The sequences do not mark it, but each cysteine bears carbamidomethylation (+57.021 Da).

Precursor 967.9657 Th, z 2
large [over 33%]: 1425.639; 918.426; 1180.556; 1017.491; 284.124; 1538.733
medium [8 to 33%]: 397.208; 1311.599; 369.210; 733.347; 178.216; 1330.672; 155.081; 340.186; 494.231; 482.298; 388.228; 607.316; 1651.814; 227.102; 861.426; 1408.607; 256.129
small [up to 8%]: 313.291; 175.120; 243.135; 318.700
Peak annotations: y1 (175.120); y3 (388.228); y6 (733.347); y10 (1180.556); y11 (1311.599); y12 (1425.639); y13 (1538.733); y14 (1651.814); b2 (155.081); b3 (284.124); b4 (397.208); b8 (918.426); b9 (1017.491); y12-NH3 (1408.607); b6-NH3 (607.316); a3 (256.129); a4 (369.210); internal PE (227.102); internal EL (243.135); internal PEL (340.186)
Suggested sequence: GPELINMYVGQSEENVR, confident, 99%
Mods: none; Error: -1.8 ppm; Matched intensity: 88%; Bond coverage: 11 of 16; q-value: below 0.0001; Protein's organism: Homo sapiens; Neutral mass: 1933.917 Da

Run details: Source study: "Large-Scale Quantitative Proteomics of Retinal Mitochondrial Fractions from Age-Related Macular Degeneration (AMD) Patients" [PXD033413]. Sample source (organism): Homo sapiens. Sample details: material: retinal pigment epithelium, organelle-enriched fraction; clinical group: early AMD (Minnesota Grading System stage 2). Protease used: trypsin. MS used: Orbitrap Fusion Lumos.